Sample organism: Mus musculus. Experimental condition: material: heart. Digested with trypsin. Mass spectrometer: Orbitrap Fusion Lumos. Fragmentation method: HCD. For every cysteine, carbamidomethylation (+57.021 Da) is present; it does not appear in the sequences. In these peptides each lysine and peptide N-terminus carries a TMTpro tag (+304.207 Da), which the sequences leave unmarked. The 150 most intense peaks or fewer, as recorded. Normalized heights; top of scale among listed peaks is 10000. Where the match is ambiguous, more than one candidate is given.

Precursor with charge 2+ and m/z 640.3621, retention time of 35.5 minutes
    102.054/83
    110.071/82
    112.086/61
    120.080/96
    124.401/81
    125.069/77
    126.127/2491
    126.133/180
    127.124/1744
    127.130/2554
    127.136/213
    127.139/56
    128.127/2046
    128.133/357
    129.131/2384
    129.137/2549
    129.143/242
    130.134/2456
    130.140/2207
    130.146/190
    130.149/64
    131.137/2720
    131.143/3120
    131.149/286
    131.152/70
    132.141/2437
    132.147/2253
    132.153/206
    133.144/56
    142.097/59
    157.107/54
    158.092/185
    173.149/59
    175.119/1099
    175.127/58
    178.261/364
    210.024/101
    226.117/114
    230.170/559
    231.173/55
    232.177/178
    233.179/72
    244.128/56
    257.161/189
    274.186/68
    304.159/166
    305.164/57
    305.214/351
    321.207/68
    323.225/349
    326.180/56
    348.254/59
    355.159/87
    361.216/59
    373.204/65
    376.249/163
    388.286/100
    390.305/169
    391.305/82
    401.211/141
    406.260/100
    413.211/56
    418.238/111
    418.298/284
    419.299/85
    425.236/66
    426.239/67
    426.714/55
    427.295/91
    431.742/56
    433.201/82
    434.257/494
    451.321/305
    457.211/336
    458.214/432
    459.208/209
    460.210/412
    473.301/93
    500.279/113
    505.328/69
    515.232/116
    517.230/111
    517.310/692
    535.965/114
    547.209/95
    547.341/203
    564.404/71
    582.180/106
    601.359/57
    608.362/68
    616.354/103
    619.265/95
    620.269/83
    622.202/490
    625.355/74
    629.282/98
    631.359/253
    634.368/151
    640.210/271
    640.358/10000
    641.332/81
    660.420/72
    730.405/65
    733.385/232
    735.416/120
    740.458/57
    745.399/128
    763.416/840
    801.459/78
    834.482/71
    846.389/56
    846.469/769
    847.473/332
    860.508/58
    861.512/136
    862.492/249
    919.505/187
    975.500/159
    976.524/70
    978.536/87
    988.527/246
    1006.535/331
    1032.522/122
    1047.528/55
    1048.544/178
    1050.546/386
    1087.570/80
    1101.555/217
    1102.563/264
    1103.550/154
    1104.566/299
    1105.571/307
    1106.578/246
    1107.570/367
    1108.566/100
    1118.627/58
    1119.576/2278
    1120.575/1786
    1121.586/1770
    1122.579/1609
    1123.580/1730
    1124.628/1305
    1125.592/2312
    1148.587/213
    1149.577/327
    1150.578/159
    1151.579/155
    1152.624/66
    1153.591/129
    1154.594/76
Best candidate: ELSEVGSVR (99%)
Formula: C48[13C]7H95N13[15N]2O19; Theoretical neutral mass: 1278.7104 Da; Intensity explained: 65%; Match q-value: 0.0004; Precursor neutral mass: 1278.710 Da; Stretches of unproven order: none
Fragment annotation: [(175.119, "y1"), (274.186, "y2"), (361.216, "y3"), (418.238, "y4"), (517.310, "y5"), (733.385, "y7"), (846.469, "y8"), (434.257, "b1"), (547.341, "b2"), (634.368, "b3"), (763.416, "b4"), (862.492, "b5"), (919.505, "b6"), (1006.535, "b7"), (157.107, "y1-H2O"), (158.092, "y1-NH3"), (257.161, "y2-NH3"), (401.211, "y4-NH3"), (500.279, "y5-NH3"), (745.399, "b4-H2O"), (988.527, "b7-H2O"), (406.260, "a1"), (735.416, "a4"), (631.359, "precursor-H2O 2+"), (640.358, "precursor 2+"), (226.117, "int VGS-H2O"), (244.128, "int VGS"), (102.054, "Imm-E"), (112.086, "Imm-R-NH3"), (305.214, "whole tag"), (126.127, "reporter"), (126.133, "reporter"), (127.124, "reporter"), (127.130, "reporter"), (127.136, "reporter"), (127.139, "reporter"), (128.127, "reporter"), (128.133, "reporter"), (129.131, "reporter"), (129.137, "reporter"), (129.143, "reporter"), (130.134, "reporter"), (130.140, "reporter"), (130.146, "reporter"), (130.149, "reporter"), (131.137, "reporter"), (131.143, "reporter"), (131.149, "reporter"), (132.141, "reporter"), (132.147, "reporter"), (132.153, "reporter"), (133.144, "reporter"), (847.473, "y8 M+1")]